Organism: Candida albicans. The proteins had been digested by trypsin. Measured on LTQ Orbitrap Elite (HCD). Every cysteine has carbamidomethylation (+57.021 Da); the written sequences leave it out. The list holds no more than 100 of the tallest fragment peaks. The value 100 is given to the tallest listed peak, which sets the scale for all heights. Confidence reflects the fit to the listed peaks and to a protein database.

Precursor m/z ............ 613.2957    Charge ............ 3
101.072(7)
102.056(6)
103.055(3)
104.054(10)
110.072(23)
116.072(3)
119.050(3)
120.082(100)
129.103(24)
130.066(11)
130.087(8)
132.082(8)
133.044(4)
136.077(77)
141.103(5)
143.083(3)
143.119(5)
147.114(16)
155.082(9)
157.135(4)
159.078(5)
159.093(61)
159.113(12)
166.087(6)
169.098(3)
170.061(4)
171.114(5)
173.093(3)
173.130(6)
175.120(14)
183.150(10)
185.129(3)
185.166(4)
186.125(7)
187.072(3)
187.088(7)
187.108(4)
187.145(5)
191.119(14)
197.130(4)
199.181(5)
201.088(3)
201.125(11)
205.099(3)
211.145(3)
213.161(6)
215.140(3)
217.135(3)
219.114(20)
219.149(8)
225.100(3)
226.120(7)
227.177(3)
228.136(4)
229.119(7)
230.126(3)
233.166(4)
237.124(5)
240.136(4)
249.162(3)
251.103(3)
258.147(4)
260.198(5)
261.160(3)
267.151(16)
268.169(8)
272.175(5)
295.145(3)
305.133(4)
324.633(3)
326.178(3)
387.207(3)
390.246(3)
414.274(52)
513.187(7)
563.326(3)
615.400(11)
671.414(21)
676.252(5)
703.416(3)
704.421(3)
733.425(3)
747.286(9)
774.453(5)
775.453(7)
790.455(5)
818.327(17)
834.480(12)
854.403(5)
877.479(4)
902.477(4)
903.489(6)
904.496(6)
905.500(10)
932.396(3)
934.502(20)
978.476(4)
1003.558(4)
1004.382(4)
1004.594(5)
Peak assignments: 147.114 y1, 260.198 y2, 159.113 y3++, 414.274 y4, 671.414 y7, 834.480 y8, 225.100 b2, 513.187 b4, 676.252 b5, 747.286 b6, 818.327 b7, 129.103 y1-H2O, 130.087 y1-NH3, 240.136 int(GSI-H2O), 258.147 int(GSI), 268.169 int(IPG), 101.072 immonium Q, 110.072 immonium H, 133.044 immonium C(cam), 136.077 immonium Y, 159.093 immonium W
Best hit: HSQCYAAWYGSIPGLK
Certainty: 0.99
PTMs: only the fixed ones | Calculated mass: 1836.8617 Da | Precursor mass error: +1.9 ppm | Bond coverage: 11 of 15 | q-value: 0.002 | Protein: Pyruvate dehydrogenase E1 component subunit beta (PDB1, Q5A5V6) | Protein positions: 177-192